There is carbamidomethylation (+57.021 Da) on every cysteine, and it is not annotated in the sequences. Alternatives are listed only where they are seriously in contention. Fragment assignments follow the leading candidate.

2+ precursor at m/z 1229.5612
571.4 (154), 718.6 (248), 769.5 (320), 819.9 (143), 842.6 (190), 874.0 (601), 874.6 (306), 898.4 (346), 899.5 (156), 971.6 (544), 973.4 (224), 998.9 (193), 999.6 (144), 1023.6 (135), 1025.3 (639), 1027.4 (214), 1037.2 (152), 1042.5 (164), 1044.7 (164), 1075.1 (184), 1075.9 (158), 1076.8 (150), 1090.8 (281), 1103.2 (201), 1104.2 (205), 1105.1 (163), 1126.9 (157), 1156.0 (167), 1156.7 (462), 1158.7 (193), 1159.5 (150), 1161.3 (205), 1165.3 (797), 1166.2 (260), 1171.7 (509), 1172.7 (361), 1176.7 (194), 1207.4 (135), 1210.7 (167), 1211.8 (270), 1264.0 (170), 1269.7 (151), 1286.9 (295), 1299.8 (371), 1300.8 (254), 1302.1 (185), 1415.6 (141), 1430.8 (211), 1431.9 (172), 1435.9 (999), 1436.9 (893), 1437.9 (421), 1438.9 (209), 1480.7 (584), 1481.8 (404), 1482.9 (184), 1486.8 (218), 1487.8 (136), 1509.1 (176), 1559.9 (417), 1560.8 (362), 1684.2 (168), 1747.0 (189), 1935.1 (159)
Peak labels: y8 = 898.4 | y9 +E = 1027.4 | y12 +EKM = 1415.6 | y13 +A = 1486.8 | b5 = 571.4 | b8 +TGL = 842.6 | b9 +E = 971.6 | b10 +A = 1042.5 | b11 +E = 1171.7 | b12 +K = 1299.8 | b13 +M = 1430.8 | b14 +E = 1559.9 | b19²⁺ = 1025.3 | b20²⁺ +M = 1090.8 | y11-NH3 = 1269.7 | y8+i = 899.5 | b11+i = 1172.7 | b12+i = 1300.8 | b13+i = 1431.9 | y13+i = 1487.8 | b14+i = 1560.8
Peptide call: IRTAETGLEAEKMEGGMEDMMK as its M+1 isotope 0.99
Modifications: none
Elemental formula: C99H169N27O37S4
Intensity explained: 34%
Bonds covered: 10 of 21

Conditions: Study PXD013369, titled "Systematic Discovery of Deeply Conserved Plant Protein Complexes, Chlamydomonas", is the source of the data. In terms of species, the sample is from Chlamydomonas reinhardtii. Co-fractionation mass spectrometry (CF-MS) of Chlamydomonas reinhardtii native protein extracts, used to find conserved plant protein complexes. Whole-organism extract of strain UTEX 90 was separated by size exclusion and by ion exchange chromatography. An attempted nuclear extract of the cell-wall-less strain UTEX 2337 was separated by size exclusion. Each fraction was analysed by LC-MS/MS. Sample conditions: run type: fraction series; strain: UTEX 2337 (cell wall-less); material: whole cells; extract: nuclear extract (CelLytic PN kit); method: size exclusion fractionation (BioSep-SEC-s4000), Orbitrap Fusion; fraction: 27. The digest was prepared with trypsin. Fragment m/z values are accurate only to about 0.5.